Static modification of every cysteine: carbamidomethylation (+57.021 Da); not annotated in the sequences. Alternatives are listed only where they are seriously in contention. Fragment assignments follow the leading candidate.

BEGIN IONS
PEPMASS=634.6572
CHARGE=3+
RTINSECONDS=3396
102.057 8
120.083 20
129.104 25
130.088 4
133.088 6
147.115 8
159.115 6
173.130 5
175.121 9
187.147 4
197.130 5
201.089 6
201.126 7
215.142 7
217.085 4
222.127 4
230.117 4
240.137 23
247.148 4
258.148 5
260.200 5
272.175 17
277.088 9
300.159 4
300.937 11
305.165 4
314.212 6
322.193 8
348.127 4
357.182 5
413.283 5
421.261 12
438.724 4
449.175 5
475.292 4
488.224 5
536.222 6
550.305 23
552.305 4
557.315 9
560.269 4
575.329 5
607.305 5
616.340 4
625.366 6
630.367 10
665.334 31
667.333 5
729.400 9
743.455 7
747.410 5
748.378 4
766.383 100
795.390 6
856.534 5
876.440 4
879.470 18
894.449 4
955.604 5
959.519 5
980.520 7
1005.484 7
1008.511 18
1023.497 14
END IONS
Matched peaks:
102.06 a1
120.08 F immonium
175.12 y1
187.15 int. IT-CO
197.13 int. IT-H2O
215.14 int. IT
217.09 int. TD
240.14 b2-H2O
247.15 int. VF
258.15 b2
277.09 int. M[Oxidation]E
305.17 y2-NH3
322.19 y2
348.13 int. AM[Oxidation]E
421.26 y3
438.72 b8-H2O 2+
449.18 int. TAM[Oxidation]E
550.31 y4
557.32 b5-H2O
575.33 b5
665.33 y5
729.40 b7-H2O
747.41 b7
748.38 y6-H2O
766.38 y6
876.44 b8-H2O
879.47 y7
894.45 b8
1005.48 b9-H2O
1008.51 y8
1023.50 b9
Candidates: {"EKFGITAM[Oxidation]EITDEVFR": 0.99}
Modifications: oxidation on M8
Calculated mass: 1900.9241 Da
Precursor mass error: +13.5 ppm
Bond coverage: 11 of 15
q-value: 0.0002
From protein: Ornithine carbamoyltransferase (argF, A0AAW8R9Z6)
Position in protein: 290-305
Species: Carnobacterium divergens
Residues the ladder does not order: E1-K2, F3-I5, T6-A7

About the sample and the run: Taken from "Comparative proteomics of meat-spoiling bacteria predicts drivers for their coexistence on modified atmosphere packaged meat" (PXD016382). Conditions of this sample: material: bacterial cells; medium: meat simulation medium; time: exponential growth phase. Protein cleavage by trypsin. These are HCD spectra acquired on Q Exactive HF-X.